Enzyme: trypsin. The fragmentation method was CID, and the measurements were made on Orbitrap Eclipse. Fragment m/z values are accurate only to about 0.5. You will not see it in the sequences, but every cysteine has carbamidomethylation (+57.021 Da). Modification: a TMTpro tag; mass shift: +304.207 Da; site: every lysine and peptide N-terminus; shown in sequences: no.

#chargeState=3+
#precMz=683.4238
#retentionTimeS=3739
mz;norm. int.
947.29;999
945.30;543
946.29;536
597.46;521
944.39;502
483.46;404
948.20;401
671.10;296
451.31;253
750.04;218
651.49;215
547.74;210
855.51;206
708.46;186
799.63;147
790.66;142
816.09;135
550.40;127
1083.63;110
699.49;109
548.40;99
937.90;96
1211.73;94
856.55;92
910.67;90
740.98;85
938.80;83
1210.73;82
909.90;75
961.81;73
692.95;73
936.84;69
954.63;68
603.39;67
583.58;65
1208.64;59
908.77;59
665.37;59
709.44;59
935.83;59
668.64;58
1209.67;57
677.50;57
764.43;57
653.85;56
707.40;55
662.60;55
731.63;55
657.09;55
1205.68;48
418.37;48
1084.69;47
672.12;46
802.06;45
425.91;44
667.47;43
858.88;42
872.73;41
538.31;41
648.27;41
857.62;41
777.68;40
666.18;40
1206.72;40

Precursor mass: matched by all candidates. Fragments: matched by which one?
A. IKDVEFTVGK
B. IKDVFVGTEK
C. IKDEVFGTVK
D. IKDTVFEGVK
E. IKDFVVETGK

Option C, IKDEVFGTVK. Compare the matched b and y ions: 11 for A, 8 for B, 17 for C, 11 for D and 9 for E.

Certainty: very high, 99%
Peak labels: 418.37 = b(1) | 425.91 = b(2)²⁺ | 451.31 = y(1) | 483.46 = b(3)²⁺ | 547.74 = b(4)²⁺ | 550.40 = y(2) | 597.46 = b(5)²⁺ | 651.49 = y(3) | 671.10 = b(6)²⁺ | 699.49 = b(7)²⁺ | 708.46 = y(4) | 709.44 = y(4) iso1 | 740.98 = b(8)-H2O²⁺ | 750.04 = b(8)²⁺ | 790.66 = b(9)-H2O²⁺ | 799.63 = b(9)²⁺ | 816.09 = y(9)²⁺ | 855.51 = y(5) | 856.55 = y(5) iso1 | 954.63 = y(6) | 1083.63 = y(7) | 1084.69 = y(7) iso1